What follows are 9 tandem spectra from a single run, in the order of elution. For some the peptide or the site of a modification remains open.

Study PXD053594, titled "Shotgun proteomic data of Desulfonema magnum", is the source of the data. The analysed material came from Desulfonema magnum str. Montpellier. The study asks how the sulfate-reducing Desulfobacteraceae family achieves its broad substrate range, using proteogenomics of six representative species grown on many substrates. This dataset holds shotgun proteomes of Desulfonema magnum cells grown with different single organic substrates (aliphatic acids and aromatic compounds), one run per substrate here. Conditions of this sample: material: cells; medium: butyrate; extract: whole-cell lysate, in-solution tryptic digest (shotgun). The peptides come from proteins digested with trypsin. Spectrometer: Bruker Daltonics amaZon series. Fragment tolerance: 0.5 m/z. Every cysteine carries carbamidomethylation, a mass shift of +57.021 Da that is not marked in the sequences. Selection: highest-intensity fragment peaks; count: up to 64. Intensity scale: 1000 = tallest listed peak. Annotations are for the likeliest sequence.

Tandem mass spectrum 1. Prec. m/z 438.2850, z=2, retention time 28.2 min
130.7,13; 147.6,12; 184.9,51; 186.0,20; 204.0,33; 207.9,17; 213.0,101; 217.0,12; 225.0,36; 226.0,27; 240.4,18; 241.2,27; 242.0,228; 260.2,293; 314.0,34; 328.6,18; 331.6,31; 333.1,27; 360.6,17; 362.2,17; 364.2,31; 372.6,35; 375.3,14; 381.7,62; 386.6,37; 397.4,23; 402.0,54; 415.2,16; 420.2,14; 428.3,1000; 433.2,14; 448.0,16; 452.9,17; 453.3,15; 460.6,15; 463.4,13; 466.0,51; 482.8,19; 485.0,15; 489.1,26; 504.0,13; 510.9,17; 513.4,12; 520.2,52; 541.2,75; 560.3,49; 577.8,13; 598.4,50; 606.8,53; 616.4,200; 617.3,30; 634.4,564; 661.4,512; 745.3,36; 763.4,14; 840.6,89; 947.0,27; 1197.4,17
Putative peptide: unknown

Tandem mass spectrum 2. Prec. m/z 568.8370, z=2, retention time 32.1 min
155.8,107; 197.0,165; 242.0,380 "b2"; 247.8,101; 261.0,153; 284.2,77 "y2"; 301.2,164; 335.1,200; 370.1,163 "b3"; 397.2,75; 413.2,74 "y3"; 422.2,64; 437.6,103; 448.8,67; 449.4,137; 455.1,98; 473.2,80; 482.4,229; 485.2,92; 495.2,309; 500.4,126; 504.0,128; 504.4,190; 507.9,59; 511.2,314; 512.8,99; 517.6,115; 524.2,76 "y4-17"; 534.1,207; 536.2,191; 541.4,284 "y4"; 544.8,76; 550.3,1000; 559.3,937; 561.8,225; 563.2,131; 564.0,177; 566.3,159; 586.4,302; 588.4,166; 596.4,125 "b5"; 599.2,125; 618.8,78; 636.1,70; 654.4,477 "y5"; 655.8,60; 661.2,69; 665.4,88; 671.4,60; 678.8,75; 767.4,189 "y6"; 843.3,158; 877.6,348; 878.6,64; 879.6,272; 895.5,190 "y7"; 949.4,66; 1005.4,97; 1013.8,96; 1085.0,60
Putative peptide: LQQIIQEHK
Chance of being right: 0.95
Alternative assignments: nothing close
Elemental formula: C50H85N15O15; Share of listed intensity explained: 19%

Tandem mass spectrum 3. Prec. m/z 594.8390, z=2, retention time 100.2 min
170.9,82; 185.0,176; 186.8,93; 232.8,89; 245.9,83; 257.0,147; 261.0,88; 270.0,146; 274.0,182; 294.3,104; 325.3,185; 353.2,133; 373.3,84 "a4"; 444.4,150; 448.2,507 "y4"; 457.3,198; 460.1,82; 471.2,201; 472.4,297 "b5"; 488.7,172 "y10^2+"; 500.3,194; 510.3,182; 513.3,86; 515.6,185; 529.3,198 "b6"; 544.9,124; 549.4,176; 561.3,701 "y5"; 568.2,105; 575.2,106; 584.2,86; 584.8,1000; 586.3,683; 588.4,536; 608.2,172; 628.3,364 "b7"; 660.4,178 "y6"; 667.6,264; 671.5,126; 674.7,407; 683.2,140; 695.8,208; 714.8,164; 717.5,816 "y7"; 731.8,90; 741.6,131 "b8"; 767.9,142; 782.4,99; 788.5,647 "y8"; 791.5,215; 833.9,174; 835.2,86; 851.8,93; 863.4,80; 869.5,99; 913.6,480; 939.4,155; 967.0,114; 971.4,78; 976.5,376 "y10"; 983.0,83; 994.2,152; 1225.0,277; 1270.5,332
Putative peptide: VLGMAGVLDSAR
Chance of being right: 0.60
Alternative assignments: VIGMAGVLDSAR (0.35)
Leucine and isoleucine cannot be told apart here.

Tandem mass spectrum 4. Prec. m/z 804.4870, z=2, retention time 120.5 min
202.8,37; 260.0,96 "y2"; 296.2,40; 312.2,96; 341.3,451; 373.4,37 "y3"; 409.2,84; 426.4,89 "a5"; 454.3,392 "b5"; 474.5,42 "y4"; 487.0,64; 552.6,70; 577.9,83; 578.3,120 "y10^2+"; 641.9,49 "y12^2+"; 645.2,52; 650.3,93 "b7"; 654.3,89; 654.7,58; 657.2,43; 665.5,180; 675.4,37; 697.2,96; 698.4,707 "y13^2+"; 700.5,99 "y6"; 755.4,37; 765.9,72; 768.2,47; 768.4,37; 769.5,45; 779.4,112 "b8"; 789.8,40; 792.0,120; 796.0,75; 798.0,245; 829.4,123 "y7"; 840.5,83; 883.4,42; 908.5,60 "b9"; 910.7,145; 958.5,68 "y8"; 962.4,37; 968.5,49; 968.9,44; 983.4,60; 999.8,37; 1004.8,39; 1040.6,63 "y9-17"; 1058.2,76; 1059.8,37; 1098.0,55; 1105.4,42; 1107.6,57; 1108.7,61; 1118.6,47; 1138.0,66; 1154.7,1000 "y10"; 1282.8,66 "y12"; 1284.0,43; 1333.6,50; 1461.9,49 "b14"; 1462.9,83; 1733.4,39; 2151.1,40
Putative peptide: VIIGAPVEEPETLIK
Chance of being right: 0.99
Alternative assignments: nothing close
Elemental formula: C74H126N16O23; Share of listed intensity explained: 49%

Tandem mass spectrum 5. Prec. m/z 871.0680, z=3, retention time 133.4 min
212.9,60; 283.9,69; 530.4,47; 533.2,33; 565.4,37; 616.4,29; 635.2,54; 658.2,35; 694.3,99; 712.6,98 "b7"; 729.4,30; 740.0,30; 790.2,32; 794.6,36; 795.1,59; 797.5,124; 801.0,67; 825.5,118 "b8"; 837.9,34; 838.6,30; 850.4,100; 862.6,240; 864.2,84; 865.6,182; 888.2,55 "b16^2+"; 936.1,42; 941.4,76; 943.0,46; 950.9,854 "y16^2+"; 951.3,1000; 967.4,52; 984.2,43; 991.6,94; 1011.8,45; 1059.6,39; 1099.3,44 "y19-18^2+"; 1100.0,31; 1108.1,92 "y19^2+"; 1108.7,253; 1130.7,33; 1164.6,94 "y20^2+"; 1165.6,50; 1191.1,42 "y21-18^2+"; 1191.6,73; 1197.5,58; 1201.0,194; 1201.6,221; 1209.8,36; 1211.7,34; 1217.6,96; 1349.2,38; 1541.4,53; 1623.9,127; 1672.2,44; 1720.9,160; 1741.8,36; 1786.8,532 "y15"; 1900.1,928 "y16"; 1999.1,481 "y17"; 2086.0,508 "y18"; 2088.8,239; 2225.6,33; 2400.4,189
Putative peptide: VIALESVIDTDYVIQDDDDGKCK
Chance of being right: 0.50
Alternative assignments: nothing close

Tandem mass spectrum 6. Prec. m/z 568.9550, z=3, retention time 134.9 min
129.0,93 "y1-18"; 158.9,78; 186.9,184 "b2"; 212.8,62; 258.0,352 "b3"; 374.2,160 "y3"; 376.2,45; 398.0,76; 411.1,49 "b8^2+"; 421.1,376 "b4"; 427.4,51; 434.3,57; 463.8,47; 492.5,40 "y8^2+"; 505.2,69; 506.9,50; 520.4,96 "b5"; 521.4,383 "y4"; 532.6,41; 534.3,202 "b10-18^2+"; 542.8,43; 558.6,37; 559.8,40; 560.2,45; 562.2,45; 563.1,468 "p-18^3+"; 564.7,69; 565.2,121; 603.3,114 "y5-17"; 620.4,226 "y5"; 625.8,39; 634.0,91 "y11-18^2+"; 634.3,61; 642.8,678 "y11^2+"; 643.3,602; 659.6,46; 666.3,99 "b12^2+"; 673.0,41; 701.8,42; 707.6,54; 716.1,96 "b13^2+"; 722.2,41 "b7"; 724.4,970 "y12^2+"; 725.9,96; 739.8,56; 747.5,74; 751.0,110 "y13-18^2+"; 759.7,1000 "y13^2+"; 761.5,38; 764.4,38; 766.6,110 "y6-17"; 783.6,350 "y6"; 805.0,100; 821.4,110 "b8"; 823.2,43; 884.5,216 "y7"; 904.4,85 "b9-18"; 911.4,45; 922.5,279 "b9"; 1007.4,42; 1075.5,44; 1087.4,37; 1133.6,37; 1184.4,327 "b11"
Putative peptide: DAAYVSDVTYVFVQK
Chance of being right: 0.99
Alternative assignments: nothing close
Elemental formula: C79H117N17O25; Share of listed intensity explained: 74%

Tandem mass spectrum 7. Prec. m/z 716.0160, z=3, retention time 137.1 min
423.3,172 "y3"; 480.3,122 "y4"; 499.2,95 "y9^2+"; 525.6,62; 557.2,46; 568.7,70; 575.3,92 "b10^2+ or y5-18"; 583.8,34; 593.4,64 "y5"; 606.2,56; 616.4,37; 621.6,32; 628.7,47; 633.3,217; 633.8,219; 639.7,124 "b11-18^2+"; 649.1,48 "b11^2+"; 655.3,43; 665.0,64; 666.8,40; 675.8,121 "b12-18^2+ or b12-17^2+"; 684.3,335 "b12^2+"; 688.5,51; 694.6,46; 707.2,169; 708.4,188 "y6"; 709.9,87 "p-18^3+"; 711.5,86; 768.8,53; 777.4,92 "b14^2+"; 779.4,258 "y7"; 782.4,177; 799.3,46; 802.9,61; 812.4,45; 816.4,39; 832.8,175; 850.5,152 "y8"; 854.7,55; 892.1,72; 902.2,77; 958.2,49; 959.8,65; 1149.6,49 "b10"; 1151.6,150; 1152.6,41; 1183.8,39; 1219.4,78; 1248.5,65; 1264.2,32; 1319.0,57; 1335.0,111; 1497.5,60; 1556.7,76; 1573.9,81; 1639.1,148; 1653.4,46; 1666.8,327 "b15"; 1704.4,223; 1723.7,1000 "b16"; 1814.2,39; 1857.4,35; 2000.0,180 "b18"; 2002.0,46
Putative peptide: LFDYHVTESGFAADIGFEK
Chance of being right: 0.90
Alternative assignments: nothing close
Elemental formula: C100H140N22O31; Share of listed intensity explained: 50%

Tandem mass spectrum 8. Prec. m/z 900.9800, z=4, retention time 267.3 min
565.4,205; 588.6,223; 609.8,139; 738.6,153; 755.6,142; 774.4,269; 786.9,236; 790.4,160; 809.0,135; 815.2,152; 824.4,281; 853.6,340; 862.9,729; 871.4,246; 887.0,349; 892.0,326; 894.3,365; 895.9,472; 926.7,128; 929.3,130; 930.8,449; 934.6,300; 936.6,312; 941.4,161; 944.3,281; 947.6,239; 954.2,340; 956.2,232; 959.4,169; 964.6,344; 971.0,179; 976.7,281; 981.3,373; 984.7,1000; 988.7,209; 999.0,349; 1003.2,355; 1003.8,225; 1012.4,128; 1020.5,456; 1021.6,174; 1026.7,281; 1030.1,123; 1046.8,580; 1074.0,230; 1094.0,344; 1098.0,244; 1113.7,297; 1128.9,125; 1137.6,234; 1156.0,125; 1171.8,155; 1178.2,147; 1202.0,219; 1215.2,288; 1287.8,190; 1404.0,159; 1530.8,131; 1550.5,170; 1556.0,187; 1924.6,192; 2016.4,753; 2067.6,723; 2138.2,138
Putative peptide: unassigned

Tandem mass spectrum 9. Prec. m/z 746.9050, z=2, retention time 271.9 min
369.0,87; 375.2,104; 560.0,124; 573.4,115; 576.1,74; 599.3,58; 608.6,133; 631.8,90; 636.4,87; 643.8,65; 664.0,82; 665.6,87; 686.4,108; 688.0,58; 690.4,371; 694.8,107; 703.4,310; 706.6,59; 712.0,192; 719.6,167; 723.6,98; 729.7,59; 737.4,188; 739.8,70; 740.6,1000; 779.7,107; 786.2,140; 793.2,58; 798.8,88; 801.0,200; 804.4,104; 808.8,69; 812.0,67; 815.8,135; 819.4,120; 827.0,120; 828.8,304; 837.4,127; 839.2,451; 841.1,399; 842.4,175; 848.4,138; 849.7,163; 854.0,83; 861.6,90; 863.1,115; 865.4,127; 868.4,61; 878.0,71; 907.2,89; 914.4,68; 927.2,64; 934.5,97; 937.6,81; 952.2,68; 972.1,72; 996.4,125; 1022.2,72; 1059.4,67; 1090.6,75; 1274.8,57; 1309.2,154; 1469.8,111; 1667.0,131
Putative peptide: no reliable match